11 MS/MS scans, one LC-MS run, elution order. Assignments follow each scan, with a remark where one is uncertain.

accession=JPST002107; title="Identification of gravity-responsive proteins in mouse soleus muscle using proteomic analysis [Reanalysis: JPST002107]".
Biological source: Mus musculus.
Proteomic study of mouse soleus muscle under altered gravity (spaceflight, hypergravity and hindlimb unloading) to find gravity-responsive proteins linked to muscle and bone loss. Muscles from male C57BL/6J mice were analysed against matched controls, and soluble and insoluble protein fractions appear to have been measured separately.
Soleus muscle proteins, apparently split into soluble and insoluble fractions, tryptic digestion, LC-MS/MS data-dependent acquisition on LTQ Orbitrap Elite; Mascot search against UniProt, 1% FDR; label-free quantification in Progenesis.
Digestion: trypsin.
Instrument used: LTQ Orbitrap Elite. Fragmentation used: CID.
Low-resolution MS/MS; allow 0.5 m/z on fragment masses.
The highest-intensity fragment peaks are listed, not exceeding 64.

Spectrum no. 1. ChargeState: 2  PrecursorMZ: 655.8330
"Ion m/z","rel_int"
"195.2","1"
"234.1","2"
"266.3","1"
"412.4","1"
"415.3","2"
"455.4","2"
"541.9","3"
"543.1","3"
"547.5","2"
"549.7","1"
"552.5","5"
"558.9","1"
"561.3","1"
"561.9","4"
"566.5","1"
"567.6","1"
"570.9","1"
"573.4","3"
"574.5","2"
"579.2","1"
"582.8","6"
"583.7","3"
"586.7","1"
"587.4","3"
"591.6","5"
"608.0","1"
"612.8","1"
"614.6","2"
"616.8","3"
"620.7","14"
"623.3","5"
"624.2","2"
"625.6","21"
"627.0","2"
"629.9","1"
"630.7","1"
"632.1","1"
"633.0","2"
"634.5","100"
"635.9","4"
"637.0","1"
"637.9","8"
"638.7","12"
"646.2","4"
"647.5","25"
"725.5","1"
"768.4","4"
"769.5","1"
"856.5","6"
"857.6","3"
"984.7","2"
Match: HGGYKPTDK(carb)HK [45%]; or HGGYKPTDKHK(carb) [45%]
Interpreted peaks, assuming the first: b(3)-H2O = 234.1, b(4) = 415.3, y(3) = 455.4, y(10)++ = 587.4, b(6)-NH3 = 623.3, b(6)-NH3 M+1 = 624.2, y(6) = 768.4, y(6) M+1 = 769.5, b(8) = 856.5, b(8) M+1 = 857.6

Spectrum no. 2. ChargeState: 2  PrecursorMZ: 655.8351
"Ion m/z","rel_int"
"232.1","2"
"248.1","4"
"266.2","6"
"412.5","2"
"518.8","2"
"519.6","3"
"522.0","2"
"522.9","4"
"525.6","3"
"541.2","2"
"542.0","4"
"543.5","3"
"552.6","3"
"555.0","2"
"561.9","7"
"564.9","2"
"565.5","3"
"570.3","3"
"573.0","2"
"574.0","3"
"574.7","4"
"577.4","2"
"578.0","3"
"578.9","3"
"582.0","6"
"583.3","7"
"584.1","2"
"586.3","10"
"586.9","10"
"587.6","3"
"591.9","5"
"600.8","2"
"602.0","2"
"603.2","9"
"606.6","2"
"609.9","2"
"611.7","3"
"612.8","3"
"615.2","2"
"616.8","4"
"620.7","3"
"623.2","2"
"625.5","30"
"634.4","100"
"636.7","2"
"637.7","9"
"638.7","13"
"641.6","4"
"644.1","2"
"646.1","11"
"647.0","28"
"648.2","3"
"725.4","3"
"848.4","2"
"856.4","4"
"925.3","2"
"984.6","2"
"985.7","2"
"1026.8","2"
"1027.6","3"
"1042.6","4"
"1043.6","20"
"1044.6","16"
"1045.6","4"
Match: no confident match

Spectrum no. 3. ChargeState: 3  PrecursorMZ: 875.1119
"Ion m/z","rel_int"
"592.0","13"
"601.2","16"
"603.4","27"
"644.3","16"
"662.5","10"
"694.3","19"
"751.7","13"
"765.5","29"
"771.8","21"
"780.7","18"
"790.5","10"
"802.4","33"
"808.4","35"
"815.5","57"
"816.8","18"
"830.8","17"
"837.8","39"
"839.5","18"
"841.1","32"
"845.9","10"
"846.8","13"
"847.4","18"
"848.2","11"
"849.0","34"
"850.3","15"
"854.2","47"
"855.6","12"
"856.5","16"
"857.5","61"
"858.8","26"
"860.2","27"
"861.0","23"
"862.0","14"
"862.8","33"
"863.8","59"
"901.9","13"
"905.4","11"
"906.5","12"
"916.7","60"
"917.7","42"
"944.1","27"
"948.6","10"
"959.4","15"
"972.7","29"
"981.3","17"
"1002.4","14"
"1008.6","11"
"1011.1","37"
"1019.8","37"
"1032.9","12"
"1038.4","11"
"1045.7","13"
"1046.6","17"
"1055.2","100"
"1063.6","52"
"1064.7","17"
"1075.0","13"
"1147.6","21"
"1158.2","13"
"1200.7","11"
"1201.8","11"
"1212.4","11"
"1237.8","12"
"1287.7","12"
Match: no reliable match

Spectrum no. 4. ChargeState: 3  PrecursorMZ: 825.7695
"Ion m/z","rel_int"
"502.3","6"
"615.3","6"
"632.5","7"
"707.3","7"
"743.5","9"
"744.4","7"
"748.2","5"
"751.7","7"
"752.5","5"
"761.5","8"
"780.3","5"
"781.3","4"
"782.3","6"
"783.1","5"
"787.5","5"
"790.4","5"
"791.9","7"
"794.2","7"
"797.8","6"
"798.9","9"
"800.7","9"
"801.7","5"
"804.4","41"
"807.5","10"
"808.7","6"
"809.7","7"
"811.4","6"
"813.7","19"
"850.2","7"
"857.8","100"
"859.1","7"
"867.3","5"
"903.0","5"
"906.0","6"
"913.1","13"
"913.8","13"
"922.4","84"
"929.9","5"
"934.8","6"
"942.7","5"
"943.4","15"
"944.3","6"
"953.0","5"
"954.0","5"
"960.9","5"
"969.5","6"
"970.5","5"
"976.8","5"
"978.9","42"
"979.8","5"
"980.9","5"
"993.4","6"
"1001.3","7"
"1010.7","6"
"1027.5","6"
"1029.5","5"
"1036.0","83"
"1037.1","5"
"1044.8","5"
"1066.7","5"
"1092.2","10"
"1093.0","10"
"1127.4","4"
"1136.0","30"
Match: GM(ox)SLNLEPDN(deam)VGVVVFGNDKLIK [50%]; or GM(ox)SLNLEPDNVGVVVFGNDKLIK at M+1 [25%]; or GM(ox)SLNLEPDNVGVVVFGN(deam)DKLIK [5%]
Interpreted peaks, assuming the first: b(7) = 761.5, y(7) = 787.5, y(16)++ = 857.8, y(17)-H2O++ or y(17)-NH3++ = 913.8, y(17)++ = 922.4, y(18)++ or b(19)-H2O++ = 978.9, y(19)++ = 1036.0, y(21)++ = 1136.0

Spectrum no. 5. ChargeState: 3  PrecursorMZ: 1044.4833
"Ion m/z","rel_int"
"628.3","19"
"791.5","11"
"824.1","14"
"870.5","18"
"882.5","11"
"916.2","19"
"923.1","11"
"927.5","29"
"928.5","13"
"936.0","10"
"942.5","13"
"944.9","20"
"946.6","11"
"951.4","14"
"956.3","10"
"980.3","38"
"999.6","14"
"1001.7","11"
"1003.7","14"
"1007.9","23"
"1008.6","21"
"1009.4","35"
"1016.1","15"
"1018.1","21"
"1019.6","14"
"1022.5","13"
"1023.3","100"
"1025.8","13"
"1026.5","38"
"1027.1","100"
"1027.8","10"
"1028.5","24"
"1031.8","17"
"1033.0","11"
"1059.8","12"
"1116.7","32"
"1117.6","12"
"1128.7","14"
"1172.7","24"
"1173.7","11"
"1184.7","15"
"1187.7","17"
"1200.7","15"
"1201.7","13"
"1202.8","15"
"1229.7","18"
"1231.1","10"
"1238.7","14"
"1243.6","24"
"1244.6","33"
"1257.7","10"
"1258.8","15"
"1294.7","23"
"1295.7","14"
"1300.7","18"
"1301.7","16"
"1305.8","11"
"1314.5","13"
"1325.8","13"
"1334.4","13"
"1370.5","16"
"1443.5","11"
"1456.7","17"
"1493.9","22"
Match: none found

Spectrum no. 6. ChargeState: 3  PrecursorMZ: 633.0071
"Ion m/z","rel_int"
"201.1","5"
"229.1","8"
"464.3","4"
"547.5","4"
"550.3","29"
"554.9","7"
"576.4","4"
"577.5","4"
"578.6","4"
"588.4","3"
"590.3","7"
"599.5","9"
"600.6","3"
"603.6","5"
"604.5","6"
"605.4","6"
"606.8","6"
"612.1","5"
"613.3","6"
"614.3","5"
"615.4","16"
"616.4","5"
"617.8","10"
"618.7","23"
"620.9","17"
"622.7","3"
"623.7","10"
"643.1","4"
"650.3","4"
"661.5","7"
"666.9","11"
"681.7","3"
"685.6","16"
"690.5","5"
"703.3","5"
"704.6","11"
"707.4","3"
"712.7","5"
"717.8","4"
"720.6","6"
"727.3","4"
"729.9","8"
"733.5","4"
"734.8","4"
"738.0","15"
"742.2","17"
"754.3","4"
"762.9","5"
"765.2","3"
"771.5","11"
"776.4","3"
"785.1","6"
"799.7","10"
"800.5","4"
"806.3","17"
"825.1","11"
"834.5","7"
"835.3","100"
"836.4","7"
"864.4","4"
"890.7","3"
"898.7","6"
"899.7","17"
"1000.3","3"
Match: VEADLAGHGQ(deam)EVLIGLFK [85%]
Chemical formula: C86H137N21O27
Calculated mass: 1895.9993 Da
Interpreted peaks: a(2) = 201.1, b(2) = 229.1, y(4) = 464.3, b(11)++ = 554.9, b(6) = 599.5, b(6) M+1 = 600.6, b(12)++ = 604.5, y(13)++ = 685.6, y(6) = 690.5, y(14)++ = 742.2, y(7)-H2O = 771.5, y(15)++ = 799.7, y(16)++ = 835.3, y(17)++ = 899.7

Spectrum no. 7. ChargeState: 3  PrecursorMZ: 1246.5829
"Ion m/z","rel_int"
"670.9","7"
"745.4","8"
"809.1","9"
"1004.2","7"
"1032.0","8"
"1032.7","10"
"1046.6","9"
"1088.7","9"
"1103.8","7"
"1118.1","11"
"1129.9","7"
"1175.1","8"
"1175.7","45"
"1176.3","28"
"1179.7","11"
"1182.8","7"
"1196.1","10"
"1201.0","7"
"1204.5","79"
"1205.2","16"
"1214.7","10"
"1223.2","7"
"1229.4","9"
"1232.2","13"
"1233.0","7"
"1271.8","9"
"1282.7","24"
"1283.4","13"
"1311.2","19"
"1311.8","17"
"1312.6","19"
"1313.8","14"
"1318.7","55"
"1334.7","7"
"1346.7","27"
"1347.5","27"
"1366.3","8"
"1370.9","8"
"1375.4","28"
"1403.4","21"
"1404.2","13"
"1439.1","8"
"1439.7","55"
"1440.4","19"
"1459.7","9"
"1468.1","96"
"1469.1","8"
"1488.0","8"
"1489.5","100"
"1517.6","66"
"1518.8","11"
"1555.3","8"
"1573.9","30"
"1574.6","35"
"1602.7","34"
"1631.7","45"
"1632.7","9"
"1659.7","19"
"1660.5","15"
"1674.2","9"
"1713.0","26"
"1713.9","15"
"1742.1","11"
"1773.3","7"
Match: AGQYDGLVELATIC(cam)ALC(cam)ND(cam)SSLDFNETKGVYEK [20%]; or AGQYDGLVELATIC(cam)ALC(cam)NDSSLDFNETK(cam)GVYEK [10%]
Interpreted peaks, assuming the first: y(14)++ = 809.1, y(17)++ = 1032.0, b(10) = 1046.6, y(18)++ = 1088.7, y(20)++ = 1204.5, b(22)++ = 1205.2, y(10) = 1214.7, y(32)+++ = 1223.2, y(22)++ = 1311.2, y(11)-NH3 = 1312.6, y(23)++ = 1346.7, y(24)++ = 1403.4, y(25)++ = 1468.1, y(26)++ = 1517.6, y(27)++ = 1573.9, y(28)++ = 1602.7, y(29)++ = 1659.7

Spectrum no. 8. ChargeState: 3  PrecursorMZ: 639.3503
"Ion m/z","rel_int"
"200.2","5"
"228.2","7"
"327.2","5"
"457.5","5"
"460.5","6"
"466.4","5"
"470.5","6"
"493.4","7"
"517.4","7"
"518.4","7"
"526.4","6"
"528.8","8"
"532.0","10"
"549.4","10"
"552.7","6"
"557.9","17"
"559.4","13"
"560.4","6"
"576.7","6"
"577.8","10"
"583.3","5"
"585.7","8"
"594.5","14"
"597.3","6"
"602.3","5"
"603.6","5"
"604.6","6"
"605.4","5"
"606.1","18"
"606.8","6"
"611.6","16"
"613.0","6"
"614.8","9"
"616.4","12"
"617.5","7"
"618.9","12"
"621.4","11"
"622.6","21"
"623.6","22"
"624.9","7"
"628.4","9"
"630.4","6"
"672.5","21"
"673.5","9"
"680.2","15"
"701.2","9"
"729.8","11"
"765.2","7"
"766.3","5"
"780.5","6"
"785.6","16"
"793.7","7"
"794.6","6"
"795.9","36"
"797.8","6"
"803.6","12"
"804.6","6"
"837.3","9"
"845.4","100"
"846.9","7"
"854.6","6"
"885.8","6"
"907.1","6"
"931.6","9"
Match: NLVNKEVM(cam)QMLVELAK [30%]; or NLVNK(cam)EVMQMLVELAK [30%]; or NLVNKE(cam)VMQMLVELAK [10%]
Interpreted peaks, assuming the first: b(2) = 228.2, b(3) = 327.2, y(4) = 460.5, y(8)++ = 466.4, b(8)++ = 493.4, y(5) = 559.4, y(6) = 672.5, y(6) M+1 = 673.5, b(7)-NH3 = 780.5, y(7)-H2O = 785.6, y(13)++ = 795.9, y(7) = 803.6, y(7) M+1 = 804.6, y(14)++ = 845.4, b(15)++ = 885.8, y(8) = 931.6

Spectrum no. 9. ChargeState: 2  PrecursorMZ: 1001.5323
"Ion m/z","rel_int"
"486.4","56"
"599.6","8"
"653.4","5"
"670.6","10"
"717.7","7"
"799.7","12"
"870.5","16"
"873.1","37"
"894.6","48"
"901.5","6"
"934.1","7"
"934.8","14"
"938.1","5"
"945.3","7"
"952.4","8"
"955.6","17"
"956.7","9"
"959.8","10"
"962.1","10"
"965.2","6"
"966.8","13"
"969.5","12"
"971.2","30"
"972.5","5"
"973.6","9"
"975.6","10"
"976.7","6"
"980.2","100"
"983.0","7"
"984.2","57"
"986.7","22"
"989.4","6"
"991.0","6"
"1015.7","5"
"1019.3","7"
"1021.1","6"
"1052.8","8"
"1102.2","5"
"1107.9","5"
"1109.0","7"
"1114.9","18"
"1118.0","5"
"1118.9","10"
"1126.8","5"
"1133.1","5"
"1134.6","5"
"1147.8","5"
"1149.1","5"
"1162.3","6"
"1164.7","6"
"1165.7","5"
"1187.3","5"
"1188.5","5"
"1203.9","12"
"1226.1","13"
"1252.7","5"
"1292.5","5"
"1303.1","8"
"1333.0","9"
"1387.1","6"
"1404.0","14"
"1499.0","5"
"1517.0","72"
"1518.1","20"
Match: ITPFEEK(carb)MIAEAIPELK [40%]; or (carb)-ITPFEEKMIAEAIPELK [40%]
Interpreted peaks, assuming the first: y(4) = 486.4, y(5) = 599.6, y(6) = 670.6, b(6) = 717.7, y(7) = 799.7, y(8) or b(7)-H2O = 870.5, y(15)++ = 894.6, y(16)++ = 945.3, y(9)-NH3 = 966.8, y(10) = 1114.9, b(10) = 1203.9, b(11) = 1333.0, b(12) = 1404.0, b(13)-H2O = 1499.0, b(13) = 1517.0, b(13) M+1 = 1518.1

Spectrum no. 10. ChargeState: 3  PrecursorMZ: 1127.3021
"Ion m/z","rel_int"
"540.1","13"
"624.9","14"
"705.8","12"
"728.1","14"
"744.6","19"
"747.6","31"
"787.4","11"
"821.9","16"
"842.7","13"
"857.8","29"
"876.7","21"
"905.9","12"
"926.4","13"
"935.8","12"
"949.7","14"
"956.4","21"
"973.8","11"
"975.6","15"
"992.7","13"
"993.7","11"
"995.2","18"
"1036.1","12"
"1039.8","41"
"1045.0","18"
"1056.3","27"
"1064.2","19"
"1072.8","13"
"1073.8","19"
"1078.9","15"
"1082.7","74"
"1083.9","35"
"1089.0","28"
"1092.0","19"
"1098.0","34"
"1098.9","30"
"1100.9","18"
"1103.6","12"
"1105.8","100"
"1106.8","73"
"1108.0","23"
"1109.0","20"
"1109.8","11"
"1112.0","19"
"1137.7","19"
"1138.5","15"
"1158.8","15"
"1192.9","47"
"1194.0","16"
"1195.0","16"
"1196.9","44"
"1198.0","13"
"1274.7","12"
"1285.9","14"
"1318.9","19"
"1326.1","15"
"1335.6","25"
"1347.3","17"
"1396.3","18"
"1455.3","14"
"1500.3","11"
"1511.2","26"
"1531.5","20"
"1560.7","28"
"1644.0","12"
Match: QVIQQNPALLPALLQQLGQENPQLLQQISR at M+1 [75%]
Interpreted peaks: y(6) = 744.6, y(7) = 857.8, y(15)++ = 876.7, b(17)-H2O++ = 926.4, b(9) = 992.7, b(9) M+1 = 993.7, y(9) = 1082.7, b(10) = 1105.8, b(10) M+1 = 1106.8, y(20)++ = 1137.7, y(10) = 1196.9, y(11) or y(24)-H2O++ = 1326.1, y(27)-H2O++ or y(13) = 1511.2

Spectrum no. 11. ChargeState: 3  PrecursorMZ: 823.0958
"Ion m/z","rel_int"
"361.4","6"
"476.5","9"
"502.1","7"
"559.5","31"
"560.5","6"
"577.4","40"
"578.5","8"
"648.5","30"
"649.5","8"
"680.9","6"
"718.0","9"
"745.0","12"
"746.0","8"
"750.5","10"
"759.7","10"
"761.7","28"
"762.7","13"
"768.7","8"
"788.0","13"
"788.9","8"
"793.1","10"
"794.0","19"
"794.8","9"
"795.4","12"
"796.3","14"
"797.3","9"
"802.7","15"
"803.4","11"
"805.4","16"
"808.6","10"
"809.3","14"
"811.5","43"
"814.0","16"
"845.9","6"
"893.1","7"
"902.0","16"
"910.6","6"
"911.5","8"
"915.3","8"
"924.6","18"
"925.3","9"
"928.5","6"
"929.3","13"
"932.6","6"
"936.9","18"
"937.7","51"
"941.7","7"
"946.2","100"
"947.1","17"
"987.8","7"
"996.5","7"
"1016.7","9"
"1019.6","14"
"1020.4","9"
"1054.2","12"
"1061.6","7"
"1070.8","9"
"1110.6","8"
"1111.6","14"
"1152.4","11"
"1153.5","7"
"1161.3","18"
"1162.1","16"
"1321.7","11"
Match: LSQTFPNADFAEITK(carb)LATDLTK [90%]
Chemical formula: C110H175N27O37
Calculated mass: 2466.2642 Da
Interpreted peaks: y(3) = 361.4, y(4) = 476.5, b(5)-H2O or y(5)-H2O = 559.5, y(5) or b(5) = 577.4, y(6) = 648.5, y(6) M+1 = 649.5, b(13)++ = 718.0, b(14)-H2O++ = 759.7, y(7) = 761.7, y(7) M+1 = 762.7, b(14)++ = 768.7, y(14)++ = 805.4, b(16)++ = 910.6, y(8) = 932.6, y(17)++ or b(17)++ = 946.2, b(18)-H2O++ = 987.8, b(18)++ = 996.5, y(9)-NH3 = 1016.7, y(18)++ = 1019.6, b(19)++ = 1054.2, b(20)++ = 1110.6, b(21)++ = 1161.3, b(12) = 1321.7